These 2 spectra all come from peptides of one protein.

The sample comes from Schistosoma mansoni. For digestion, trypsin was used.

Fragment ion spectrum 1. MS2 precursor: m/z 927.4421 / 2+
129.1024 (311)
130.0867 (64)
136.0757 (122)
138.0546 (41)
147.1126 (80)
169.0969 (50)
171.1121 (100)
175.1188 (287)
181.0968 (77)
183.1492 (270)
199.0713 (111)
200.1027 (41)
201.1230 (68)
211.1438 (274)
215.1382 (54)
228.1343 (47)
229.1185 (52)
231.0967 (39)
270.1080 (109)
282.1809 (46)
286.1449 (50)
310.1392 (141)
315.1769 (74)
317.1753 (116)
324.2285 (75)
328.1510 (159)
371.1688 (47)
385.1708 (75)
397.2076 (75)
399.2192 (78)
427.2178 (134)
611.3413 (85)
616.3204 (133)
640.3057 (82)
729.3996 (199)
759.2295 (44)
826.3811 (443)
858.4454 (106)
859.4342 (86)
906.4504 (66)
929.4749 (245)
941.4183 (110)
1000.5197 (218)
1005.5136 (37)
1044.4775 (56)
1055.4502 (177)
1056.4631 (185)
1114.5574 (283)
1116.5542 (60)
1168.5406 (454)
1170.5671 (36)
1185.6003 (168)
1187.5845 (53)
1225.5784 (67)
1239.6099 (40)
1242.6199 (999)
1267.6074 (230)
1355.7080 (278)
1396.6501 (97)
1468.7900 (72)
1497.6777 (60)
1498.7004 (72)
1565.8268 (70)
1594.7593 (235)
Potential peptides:
1. KMPTEVLNDWSYNTR (0.99)
Peak identities:
129.1024 (311) = ?
130.0867 (64) = ?
136.0757 (122) = imm Y
138.0546 (41) = ?
147.1126 (80) = ?
169.0969 (50) = ?
171.1121 (100) = ?
175.1188 (287) = y1
181.0968 (77) = ?
183.1492 (270) = ?
199.0713 (111) = ?
200.1027 (41) = ?
201.1230 (68) = ?
211.1438 (274) = ?
215.1382 (54) = ?
228.1343 (47) = ?
229.1185 (52) = ?
231.0967 (39) = ?
270.1080 (109) = ?
282.1809 (46) = ?
286.1449 (50) = ?
310.1392 (141) = int. PTE-18
315.1769 (74) = ?
317.1753 (116) = ?
324.2285 (75) = ?
328.1510 (159) = int. PTE
371.1688 (47) = ?
385.1708 (75) = ?
397.2076 (75) = ?
399.2192 (78) = ?
427.2178 (134) = int. PTEV
611.3413 (85) = ?
616.3204 (133) = ?
640.3057 (82) = y5
729.3996 (199) = ?
759.2295 (44) = ?
826.3811 (443) = y6
858.4454 (106) = ?
859.4342 (86) = ?
906.4504 (66) = ?
929.4749 (245) = ?
941.4183 (110) = y7
1000.5197 (218) = ?
1005.5136 (37) = ?
1044.4775 (56) = ?
1055.4502 (177) = y8
1056.4631 (185) = ?
1114.5574 (283) = ?
1116.5542 (60) = ?
1168.5406 (454) = y9
1170.5671 (36) = ?
1185.6003 (168) = ?
1187.5845 (53) = ?
1225.5784 (67) = ?
1239.6099 (40) = ?
1242.6199 (999) = ?
1267.6074 (230) = y10
1355.7080 (278) = ?
1396.6501 (97) = y11
1468.7900 (72) = ?
1497.6777 (60) = y12
1498.7004 (72) = ?
1565.8268 (70) = ?
1594.7593 (235) = y13
Likely co-fragmented peptide: DTAPLLGANAAELNAQQR [z=2] - b4 385.1708, b6 611.3413, y5 616.3204, y6 729.3996, y7 858.4454, y8 929.4749, y9 1000.5197, y10 1114.5574, y11 1185.6003, y12 1242.6199, y13 1355.7080, y14 1468.7900

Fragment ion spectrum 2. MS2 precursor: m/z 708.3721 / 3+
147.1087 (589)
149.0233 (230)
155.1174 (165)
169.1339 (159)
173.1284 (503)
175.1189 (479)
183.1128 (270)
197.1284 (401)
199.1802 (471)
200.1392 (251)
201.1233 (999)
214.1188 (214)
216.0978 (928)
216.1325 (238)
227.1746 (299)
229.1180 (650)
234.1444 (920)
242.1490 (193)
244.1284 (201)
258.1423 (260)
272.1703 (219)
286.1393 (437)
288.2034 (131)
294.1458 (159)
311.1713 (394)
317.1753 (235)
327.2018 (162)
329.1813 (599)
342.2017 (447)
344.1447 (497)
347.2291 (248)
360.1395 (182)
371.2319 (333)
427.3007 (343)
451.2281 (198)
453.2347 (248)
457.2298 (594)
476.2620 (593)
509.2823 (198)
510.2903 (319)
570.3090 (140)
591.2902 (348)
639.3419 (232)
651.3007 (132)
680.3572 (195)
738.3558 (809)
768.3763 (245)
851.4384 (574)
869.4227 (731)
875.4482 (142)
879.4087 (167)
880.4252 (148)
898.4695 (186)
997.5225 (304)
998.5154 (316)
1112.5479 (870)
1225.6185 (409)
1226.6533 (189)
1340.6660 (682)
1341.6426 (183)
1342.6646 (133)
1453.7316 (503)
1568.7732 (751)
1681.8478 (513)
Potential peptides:
1. LSQLLDLDIDKTEEYLSK (0.99)
Peak identities:
147.1087 (589) = ?
149.0233 (230) = ?
155.1174 (165) = ?
169.1339 (159) = ?
173.1284 (503) = a2
175.1189 (479) = ?
183.1128 (270) = b2-18
197.1284 (401) = ?
199.1802 (471) = int. LL-28
200.1392 (251) = ?
201.1233 (999) = b2
214.1188 (214) = ?
216.0978 (928) = int. SQ
216.1325 (238) = y2-18
227.1746 (299) = int. LL
229.1180 (650) = int. LD
234.1444 (920) = y2
242.1490 (193) = int. QL
244.1284 (201) = int. DK
258.1423 (260) = ?
272.1703 (219) = ?
286.1393 (437) = ?
288.2034 (131) = ?
294.1458 (159) = ?
311.1713 (394) = b3-18
317.1753 (235) = ?
327.2018 (162) = ?
329.1813 (599) = b3
342.2017 (447) = int. LLD
344.1447 (497) = int. DLD
347.2291 (248) = y3
360.1395 (182) = int. TEE
371.2319 (333) = ?
427.3007 (343) = ?
451.2281 (198) = ?
453.2347 (248) = ?
457.2298 (594) = int. LDLD
476.2620 (593) = ?
509.2823 (198) = ?
510.2903 (319) = y4
570.3090 (140) = ?
591.2902 (348) = ?
639.3419 (232) = y5
651.3007 (132) = ?
680.3572 (195) = ?
738.3558 (809) = ?
768.3763 (245) = y6
851.4384 (574) = ?
869.4227 (731) = y7
875.4482 (142) = ?
879.4087 (167) = ?
880.4252 (148) = b15-17(2+)
898.4695 (186) = ?
997.5225 (304) = y8
998.5154 (316) = ?
1112.5479 (870) = y9
1225.6185 (409) = y10
1226.6533 (189) = ?
1340.6660 (682) = y11
1341.6426 (183) = ?
1342.6646 (133) = ?
1453.7316 (503) = y12
1568.7732 (751) = y13
1681.8478 (513) = y14

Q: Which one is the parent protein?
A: Proteasome regulatory subunit-related (G4LX66).

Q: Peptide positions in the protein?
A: LSQLLDLDIDKTEEYLSK (368-385), KMPTEVLNDWSYNTR (409-423).

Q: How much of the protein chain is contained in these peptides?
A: Coverage 7% (33/445 residues).